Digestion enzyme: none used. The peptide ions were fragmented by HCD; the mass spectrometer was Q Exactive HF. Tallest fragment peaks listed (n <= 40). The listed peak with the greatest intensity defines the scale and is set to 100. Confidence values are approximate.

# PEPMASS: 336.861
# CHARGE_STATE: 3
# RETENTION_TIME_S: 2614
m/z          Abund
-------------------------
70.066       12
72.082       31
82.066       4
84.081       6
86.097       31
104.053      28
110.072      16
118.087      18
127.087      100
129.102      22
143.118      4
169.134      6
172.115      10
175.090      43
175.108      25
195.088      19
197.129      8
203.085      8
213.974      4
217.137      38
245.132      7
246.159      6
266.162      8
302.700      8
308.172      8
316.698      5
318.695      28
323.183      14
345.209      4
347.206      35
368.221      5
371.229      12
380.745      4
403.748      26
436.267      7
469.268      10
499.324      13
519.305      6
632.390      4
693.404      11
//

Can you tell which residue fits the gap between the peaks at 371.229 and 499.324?
The separation is 128.095, consistent with lysine (K) at residue mass 128.095.

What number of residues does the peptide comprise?
It has 10 residues.

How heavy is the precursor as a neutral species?
1007.561 Da, from (m/z − 1.00728) × 3.

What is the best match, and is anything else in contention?
AMLGHKPVGV (firm)

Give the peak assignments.
70.066 (immonium P); 72.082 (immonium V); 84.081 (immonium K-NH3); 86.097 (immonium L/I); 104.053 (immonium M); 110.072 (immonium H); 118.087 (y1); 169.134 (PV-CO internal); 175.090 (a2); 175.108 (y2); 195.088 (GH internal); 197.129 (PV internal); 203.085 (b2); 217.137 (ML-CO internal); 245.132 (ML internal); 266.162 (HK internal); 308.172 (LGH internal); 318.695 (y6^2+); 323.183 (GHK internal); 347.206 (y7^2+); 371.229 (y4); 403.748 (y8^2+); 436.267 (LGHK internal); 469.268 (y9^2+); 499.324 (y5); 693.404 (y7)

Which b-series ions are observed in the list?
b2.